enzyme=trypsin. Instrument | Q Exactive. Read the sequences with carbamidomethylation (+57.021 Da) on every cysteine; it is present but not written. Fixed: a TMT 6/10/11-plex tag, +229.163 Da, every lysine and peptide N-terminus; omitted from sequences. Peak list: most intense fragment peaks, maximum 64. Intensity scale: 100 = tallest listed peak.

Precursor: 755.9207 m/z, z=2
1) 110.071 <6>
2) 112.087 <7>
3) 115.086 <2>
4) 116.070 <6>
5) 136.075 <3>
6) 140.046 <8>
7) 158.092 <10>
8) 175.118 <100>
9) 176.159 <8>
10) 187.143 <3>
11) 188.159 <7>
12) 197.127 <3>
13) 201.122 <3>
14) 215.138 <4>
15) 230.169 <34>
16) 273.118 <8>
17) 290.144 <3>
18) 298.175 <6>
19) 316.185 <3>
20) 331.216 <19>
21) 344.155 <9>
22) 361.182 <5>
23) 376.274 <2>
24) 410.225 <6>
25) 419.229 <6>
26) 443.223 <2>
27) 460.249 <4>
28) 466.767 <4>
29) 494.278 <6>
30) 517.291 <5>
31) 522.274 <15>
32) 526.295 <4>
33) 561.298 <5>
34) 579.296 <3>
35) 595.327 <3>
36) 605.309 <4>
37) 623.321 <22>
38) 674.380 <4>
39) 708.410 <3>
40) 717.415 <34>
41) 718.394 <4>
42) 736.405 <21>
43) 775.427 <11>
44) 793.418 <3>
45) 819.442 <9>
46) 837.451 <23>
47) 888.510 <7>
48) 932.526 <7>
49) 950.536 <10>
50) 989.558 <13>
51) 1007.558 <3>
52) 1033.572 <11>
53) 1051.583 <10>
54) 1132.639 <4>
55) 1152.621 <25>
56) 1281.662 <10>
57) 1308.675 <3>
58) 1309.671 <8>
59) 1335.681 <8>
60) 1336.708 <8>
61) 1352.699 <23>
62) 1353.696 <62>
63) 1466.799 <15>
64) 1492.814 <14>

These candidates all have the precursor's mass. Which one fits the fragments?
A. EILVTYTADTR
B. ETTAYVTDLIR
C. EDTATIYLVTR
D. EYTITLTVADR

D, namely EYTITLTVADR. Matched b and y ion counts: 3 for A, 7 for B, 3 for C and 17 for D.

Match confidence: 0.99
Labelled peaks:
175.12,y1
290.14,y2
361.18,y3
460.25,y4
561.30,y5
674.38,y6
775.43,y7
888.51,y8
989.56,y9
1152.62,y10
522.27,b2
623.32,b3
736.41,b4
837.45,b5
950.54,b6
1051.58,b7
1336.71,b10
158.09,y1-NH3
273.12,y2-NH3
344.16,y3-NH3
443.22,y4-NH3
605.31,b3-H2O
718.39,b4-H2O
819.44,b5-H2O
932.53,b6-H2O
1033.57,b7-H2O
1132.64,b8-H2O
331.22,a1
494.28,a2
595.33,a3
708.41,a4
187.14,internal TI-CO
197.13,internal TI-H2O
201.12,internal TV
215.14,internal TI
298.18,internal TIT-H2O
316.19,internal TIT
112.09,imm. R-NH3
136.08,imm. Y
230.17,whole tag